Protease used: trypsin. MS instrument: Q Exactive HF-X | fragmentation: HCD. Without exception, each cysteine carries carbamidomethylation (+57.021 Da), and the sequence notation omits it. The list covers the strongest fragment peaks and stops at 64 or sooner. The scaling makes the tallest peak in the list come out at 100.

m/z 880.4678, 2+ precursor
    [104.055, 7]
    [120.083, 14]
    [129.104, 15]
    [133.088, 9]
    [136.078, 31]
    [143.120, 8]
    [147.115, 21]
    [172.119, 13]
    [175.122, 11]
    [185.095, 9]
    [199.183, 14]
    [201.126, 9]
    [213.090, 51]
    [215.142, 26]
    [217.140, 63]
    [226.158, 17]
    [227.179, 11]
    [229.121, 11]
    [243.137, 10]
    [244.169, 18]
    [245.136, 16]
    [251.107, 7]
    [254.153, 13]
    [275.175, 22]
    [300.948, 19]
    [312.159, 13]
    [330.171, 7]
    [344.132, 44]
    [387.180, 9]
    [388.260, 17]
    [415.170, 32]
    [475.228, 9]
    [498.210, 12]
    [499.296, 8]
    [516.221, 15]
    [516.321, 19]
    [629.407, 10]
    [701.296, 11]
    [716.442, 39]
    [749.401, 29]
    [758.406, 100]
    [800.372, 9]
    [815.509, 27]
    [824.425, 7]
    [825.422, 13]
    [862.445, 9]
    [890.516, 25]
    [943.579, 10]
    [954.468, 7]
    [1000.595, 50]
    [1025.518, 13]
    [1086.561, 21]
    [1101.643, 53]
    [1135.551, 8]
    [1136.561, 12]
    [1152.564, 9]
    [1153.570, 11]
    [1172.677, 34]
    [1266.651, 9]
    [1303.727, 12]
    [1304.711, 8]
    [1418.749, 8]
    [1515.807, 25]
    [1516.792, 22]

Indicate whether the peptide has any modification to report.
No.

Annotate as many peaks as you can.
ion	m/z
y15++	758.406
a2	217.140
y11	1101.643
int(PD)	213.090
y10	1000.595
int(PDM)	344.132
y7	716.442
y12	1172.677
int(PDMA)	415.170
y15-H2O++	749.401
y8	815.509
y15	1515.807
y3	275.175
y1	147.115
y5	516.321
y4	388.260
b2	245.136
y1-H2O	129.104
int(PDMAT)	516.221
y13	1303.727
y9	943.579
y6	629.407
y2-NH3	201.126
int(PD-CO)	185.095
y14	1418.749
y5-NH3	499.296
imm(M)	104.055

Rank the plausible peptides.
MIPDMATGQVSIQLGAK
Match confidence: almost certain, 99%

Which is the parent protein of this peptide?
3-oxoacyl-[acyl-carrier-protein] synthase 2 (fabF, A0A1D2KUI8, Brochothrix thermosphacta), residues 137 to 153.

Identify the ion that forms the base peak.
m/z 758.406 represents y15++, namely the last 15 residues (PDMATGQVSIQLGAK), charge 2+.